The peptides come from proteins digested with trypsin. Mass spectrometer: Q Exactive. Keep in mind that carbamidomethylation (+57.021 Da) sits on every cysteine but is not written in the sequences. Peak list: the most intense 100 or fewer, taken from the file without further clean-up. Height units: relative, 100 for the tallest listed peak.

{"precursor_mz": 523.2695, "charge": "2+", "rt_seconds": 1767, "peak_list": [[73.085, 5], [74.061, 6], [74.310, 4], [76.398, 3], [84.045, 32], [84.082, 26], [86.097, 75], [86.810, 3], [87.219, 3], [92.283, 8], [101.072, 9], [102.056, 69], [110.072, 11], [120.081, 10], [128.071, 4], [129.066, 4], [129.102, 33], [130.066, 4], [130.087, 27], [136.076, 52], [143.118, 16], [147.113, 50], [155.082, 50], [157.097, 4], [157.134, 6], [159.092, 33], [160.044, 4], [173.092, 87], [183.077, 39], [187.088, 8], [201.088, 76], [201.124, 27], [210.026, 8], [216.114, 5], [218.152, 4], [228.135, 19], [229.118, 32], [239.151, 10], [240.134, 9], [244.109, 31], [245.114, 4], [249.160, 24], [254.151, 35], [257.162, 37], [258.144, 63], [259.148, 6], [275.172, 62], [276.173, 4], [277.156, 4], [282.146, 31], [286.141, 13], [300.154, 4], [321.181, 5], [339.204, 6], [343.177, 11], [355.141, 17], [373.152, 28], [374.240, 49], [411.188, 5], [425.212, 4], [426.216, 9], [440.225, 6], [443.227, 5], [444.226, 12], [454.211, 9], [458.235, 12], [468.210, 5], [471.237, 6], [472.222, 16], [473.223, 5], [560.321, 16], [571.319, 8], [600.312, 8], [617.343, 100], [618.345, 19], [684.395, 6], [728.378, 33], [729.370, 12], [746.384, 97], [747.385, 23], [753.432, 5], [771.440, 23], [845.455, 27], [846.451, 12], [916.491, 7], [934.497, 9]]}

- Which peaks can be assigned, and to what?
  immonium E-18 = 84.045; immonium K-17 = 84.082; immonium Q = 101.072; a1 = 102.056; y1-18 = 129.102; y1-17 = 130.087; y1 = 147.113; immonium W = 159.092; a2 = 173.092; b2-18 = 183.077; b2 = 201.088; internal VE-28 = 201.124; internal GW-28 = 216.114; internal VQ = 228.135; internal VE = 229.118; internal GW = 244.109; internal GW iso1 = 245.114; y2-18 = 257.162; y2-17 = 258.144; y2-17 iso1 = 259.148; y2 = 275.172; y2 iso1 = 276.173; b3-18 = 282.146; internal VEG = 286.141; b3 = 300.154; internal GWV = 343.177; internal EGW-18 = 355.141; internal EGW = 373.152; y3 = 374.240; b4-18 = 411.188; b5-18 = 468.210; internal GWVQ = 471.237; internal VEGW = 472.222; internal VEGW iso1 = 473.223; y4 = 560.321; y5-17 = 600.312; y5 = 617.343; y5 iso1 = 618.345; y6-18 = 728.378; y6 = 746.384; y6 iso1 = 747.385; y7 = 845.455; y7 iso1 = 846.451; y8 = 916.491

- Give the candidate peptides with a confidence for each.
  {"EAVEGWVQK": "99%"}